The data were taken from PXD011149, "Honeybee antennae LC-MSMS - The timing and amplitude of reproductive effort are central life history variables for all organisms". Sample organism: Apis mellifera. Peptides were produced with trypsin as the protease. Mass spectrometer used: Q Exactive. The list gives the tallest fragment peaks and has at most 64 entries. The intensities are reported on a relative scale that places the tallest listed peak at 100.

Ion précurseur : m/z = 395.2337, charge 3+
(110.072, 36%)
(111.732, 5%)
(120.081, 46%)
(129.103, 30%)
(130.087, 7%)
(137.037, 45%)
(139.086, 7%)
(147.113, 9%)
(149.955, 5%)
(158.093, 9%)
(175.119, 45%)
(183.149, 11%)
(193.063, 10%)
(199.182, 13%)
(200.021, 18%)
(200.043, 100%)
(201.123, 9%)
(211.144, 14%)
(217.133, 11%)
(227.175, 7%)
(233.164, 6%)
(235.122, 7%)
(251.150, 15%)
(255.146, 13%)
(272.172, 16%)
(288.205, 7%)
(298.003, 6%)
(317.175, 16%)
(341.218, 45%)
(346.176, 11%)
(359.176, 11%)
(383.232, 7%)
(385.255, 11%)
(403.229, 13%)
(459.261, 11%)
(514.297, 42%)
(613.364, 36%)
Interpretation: ILNMVVEIPR
Probability: 0.99
Lower-ranked matches: none
PTMs: none; Formula: C53H94N14O14S; Taxon: Apis mellifera; Residues the ladder does not order: M4-V5
Interpreted peaks: 175.119 (y1), 272.172 (y2), 385.255 (y3), 514.297 (y4), 613.364 (y5), 227.175 (b2), 341.218 (b3), 158.093 (y1-NH3), 255.146 (y2-NH3), 199.182 (a2), 359.176 (internal LNM)